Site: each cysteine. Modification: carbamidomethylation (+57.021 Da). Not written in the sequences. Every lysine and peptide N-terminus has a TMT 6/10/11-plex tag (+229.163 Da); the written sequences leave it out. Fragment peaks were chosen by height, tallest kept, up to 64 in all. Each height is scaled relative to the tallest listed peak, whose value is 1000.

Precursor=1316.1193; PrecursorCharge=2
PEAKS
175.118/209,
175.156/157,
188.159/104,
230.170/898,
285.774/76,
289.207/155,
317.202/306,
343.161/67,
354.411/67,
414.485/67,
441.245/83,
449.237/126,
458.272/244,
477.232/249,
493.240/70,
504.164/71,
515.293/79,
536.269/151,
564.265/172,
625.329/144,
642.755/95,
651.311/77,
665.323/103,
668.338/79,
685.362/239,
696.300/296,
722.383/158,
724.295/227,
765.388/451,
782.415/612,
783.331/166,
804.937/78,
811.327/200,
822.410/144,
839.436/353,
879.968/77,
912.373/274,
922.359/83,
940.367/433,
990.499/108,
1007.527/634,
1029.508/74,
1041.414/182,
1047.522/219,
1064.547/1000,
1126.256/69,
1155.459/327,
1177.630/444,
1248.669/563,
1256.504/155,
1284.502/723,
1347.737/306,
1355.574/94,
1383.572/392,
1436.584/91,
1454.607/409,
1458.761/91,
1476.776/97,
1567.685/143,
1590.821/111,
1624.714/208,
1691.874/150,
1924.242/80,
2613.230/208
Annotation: y1 = 175.118, y4 = 458.272, y5 = 515.293, y7 = 685.362, y8 = 782.415, y9 = 839.436, y11 = 1007.527, y12 = 1064.547, y13 = 1177.630, y14 = 1248.669, y15 = 1347.737, y16 = 1476.776, y17 = 1590.821, y18 = 1691.874, b1 = 317.202, b2 = 477.232, b3 = 564.265, b4 = 724.295, b5 = 811.327, b6 = 940.367, b7 = 1041.414, b8 = 1155.459, b9 = 1284.502, b10 = 1383.572, b11 = 1454.607, b12 = 1567.685, b13 = 1624.714, y4-NH3 = 441.245, y7-NH3 = 668.338, y8-NH3 = 765.388, y9-NH3 = 822.410, y11-NH3 = 990.499, y12-NH3 = 1047.522, y16-H2O = 1458.761, b6-H2O = 922.359, b11-H2O = 1436.584, a1 = 289.207, a2 = 449.237, a3 = 536.269, a4 = 696.300, a5 = 783.331, a6 = 912.373, a9 = 1256.504, a10 = 1355.574, NEV internal = 343.161, PAGPP(ox)G internal = 493.240, whole tag = 230.170
Candidate: SCSCSETNEVALGPAGPP(ox)GGP(ox)GLR
Conf.: 75%
Other candidates: something unlisted [25%]
Measured neutral mass: 2630.224 Da

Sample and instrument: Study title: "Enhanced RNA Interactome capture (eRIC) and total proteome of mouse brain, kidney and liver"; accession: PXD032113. The biological material was derived from Mus musculus. The sample: strain: C57BL/6J; genotype: wild type. The protein sample was treated with trypsin for digestion. These spectra were measured on Orbitrap Fusion Lumos.